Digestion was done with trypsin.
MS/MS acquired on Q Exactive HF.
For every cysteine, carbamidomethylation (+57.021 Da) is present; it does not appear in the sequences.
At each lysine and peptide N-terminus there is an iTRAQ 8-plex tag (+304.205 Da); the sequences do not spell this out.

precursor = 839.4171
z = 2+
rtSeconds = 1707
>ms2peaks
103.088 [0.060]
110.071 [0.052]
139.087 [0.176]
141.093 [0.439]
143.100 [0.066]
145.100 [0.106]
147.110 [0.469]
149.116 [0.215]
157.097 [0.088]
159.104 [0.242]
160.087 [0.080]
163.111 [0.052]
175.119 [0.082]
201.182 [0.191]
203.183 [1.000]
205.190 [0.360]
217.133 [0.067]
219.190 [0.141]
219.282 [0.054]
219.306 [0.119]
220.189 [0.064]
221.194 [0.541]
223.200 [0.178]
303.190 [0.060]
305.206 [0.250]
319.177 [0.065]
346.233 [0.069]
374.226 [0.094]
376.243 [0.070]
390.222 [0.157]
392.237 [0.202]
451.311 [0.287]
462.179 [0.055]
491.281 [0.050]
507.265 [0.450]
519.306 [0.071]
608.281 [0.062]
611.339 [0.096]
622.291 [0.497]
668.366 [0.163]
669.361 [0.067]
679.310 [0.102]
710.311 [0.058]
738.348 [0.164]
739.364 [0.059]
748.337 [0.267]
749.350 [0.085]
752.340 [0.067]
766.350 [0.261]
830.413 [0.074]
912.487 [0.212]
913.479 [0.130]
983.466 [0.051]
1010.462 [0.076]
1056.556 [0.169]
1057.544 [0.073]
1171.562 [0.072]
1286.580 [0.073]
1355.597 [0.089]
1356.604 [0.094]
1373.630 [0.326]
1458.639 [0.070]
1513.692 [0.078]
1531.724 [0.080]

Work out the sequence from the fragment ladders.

For the precursor at m/z 839.4171 in charge state 2+, the neutral mass is 1676.820 Da.

With water plus a proton (19.018) as the starting point, the y ladder from the C-terminus reads:
y1 451.311: +432.293 = K(+304.21)
y2 611.339: +160.028 = C(+57.02)
y3 668.366: +57.027 = G
y5 912.487: +244.121 = possibly F + P, or L/I + M
y7 1056.556: +144.069 = possibly G + S
Difference between MH+ and the last y ion: 621.27 = a gap of unknown composition

b ladder, starting at 1.007 for a proton, read from the N-terminus:
b1 392.237: +391.230 = S with the terminal +304.21
b2 507.265: +115.028 = D
b3 622.291: +115.026 = maybe D
b4 679.310: +57.019 = G
b5 766.350: +87.040 = S
b7 1010.462: +244.112 = possibly F + P, or L/I + M
From the end of the b ladder to the whole peptide (MH+, less water): 649.35 = a gap of unknown composition

Together the steps give SD[gap 115.026]GS[gap 244.112]GCK, with each open stretch written as its mass.

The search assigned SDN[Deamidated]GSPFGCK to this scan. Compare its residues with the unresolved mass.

The gap of 115.026 is N[Deamidated], calculated 115.027.
The gap of 244.112 is PF, calculated 244.121.
Calculated mass 1676.829 Da; observed 1676.820 Da.

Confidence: high, 99%
Assigned peaks: 392.237 is b1, 451.311 is y1, 462.179 is internal-PFGC, 507.265 is b2, 611.339 is y2, 622.291 is b3, 668.366 is y3, 679.310 is b4, 738.348 is a5, 748.337 is b5-H2O, 766.350 is b5, 830.413 is p-H2O++, 912.487 is y5, 1010.462 is b7, 1056.556 is y7, 1171.562 is y8, 1286.580 is y9